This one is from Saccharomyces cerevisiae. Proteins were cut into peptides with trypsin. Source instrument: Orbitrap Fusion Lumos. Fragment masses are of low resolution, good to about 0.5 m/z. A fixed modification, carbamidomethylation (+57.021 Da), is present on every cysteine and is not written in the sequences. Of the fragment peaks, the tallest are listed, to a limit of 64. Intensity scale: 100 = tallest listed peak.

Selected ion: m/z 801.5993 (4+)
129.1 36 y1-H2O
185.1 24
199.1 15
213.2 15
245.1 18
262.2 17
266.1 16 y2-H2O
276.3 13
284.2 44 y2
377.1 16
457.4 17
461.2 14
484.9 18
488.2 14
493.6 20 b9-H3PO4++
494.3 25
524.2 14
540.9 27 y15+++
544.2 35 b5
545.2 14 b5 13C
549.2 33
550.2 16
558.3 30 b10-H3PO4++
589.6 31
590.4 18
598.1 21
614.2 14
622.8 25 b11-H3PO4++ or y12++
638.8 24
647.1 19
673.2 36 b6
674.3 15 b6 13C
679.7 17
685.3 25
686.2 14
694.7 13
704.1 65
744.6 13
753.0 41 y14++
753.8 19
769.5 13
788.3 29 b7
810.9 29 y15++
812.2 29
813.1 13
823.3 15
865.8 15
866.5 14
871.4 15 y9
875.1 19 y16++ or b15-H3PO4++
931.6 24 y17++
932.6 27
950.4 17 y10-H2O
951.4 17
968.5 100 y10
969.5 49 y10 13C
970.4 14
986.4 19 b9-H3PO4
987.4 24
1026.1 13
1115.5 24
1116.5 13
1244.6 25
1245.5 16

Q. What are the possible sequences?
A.
1. ARSNDEDT[+79.9663]DEELEDFNFKPGSSGIADHK 99%

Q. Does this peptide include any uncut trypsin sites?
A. Yes, 1: after R2.